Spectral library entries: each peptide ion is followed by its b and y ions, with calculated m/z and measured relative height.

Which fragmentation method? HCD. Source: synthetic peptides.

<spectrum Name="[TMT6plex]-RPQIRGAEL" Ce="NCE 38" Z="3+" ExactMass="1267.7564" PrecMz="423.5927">
<MZ>132.102 193.639 242.166 261.145 306.195 362.737 440.788 442.253 469.298 504.817 545.304 569.338 658.388 786.447 883.500</MZ>
<relInt>1.00 0.36 0.04 0.04 0.11 0.14 0.07 0.11 0.07 0.11 0.21 0.11 0.14 0.04 0.36</relInt>
<label>"y1" "b1 2+" "b2 2+" "y2" "b3 2+" "b4 2+" "b5 2+" "y8 2+" "b6 2+" "b7 2+" "y5" "b8 2+" "y6" "y7" "y8"</label>
</spectrum>

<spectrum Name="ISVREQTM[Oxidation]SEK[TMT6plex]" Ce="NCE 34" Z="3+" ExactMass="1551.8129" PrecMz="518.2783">
<MZ>201.123 370.197 376.276 407.725 481.242 505.318 592.350 627.321 676.856 713.394 720.372 739.386 814.442</MZ>
<relInt>0.15 0.06 0.52 0.05 0.05 0.41 0.72 0.18 0.40 0.16 1.00 0.06 0.11</relInt>
<label>"b2" "y4 2+" "y1" "b7 2+" "b8 2+" "y2" "y3" "y8 2+" "y9 2+" "b6" "y10 2+" "y4" "b7"</label>
</spectrum>

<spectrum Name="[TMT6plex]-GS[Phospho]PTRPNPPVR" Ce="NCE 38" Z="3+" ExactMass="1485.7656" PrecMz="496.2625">
<MZ>175.119 234.650 287.192 340.198 371.240 404.699 418.248 454.190 468.293 468.772 510.247 517.299 582.336 656.834 679.389 808.392</MZ>
<relInt>0.57 0.05 0.08 0.06 0.05 0.08 0.10 0.16 0.31 0.02 0.26 1.00 0.04 0.03 0.46 0.01</relInt>
<label>"y1" "y4 2+" "b1" "y6 2+" "y3" "b5 2+" "y7 2+" "b2" "y4" "y8 2+" "b7 2+" "y9 2+" "y5" "b10 2+" "y6" "b5"</label>
</spectrum>

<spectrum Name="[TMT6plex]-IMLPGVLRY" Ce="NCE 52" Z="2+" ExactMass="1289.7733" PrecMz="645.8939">
<MZ>182.081 338.182 343.254 409.250 451.266 474.295 550.335 587.379 607.356 684.432 704.409 741.453 817.493 840.521 948.534</MZ>
<relInt>0.02 0.06 0.76 0.03 0.03 1.00 0.01 0.60 0.02 0.04 0.07 0.24 0.01 0.01 0.02</relInt>
<label>"y1" "y2" "b1" "y7 2+" "y3" "b2" "y4" "b3" "y5" "b4" "y6" "b5" "y7" "b6" "y8"</label>
</spectrum>